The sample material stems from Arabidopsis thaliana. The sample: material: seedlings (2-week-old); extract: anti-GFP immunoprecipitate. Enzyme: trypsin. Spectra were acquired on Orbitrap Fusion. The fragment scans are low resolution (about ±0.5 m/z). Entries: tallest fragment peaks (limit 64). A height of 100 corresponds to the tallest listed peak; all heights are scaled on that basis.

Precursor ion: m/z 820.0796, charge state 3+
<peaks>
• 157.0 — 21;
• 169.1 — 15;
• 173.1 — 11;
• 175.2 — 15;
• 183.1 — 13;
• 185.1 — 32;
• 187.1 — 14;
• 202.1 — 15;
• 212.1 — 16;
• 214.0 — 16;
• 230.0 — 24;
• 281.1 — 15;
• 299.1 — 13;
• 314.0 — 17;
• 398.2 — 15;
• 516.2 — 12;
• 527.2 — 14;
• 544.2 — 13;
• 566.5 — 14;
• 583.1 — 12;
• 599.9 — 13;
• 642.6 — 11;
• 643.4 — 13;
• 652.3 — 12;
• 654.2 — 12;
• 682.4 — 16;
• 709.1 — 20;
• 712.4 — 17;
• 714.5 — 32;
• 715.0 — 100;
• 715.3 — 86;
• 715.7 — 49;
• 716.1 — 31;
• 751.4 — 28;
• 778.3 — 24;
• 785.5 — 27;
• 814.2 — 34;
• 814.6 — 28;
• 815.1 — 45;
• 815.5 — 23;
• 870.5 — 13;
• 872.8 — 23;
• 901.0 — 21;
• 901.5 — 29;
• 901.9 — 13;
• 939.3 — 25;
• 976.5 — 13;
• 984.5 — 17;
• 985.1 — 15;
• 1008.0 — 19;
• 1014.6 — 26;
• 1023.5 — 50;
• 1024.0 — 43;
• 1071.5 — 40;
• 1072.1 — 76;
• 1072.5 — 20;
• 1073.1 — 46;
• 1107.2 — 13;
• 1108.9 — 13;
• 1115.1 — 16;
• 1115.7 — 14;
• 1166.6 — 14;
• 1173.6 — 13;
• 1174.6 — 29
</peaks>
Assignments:
y3 398.2
y4 527.2
y9 1173.6
y12(2+) 715.7
y13(2+) 751.4
y15(2+) 872.8
y16(2+) 901.0
y18(2+) 1023.5
y19(2+) 1071.5
y19(3+) 715.0
y20(2+) 1115.1
b2 230.0
b7 715.3
b13(2+) 643.4
b2-H2O 212.1
b3-H2O 299.1
b9-H2O 939.3
a2 202.1
prec-H2O(3+) 814.2
Best hit: QTSPPFGLEAGTVFELKEEGH[+57.0215]K
Assignment confidence: weak
Other contenders: QTSPPFGLEAGTVFELKEEGHK[+57.0215], very weak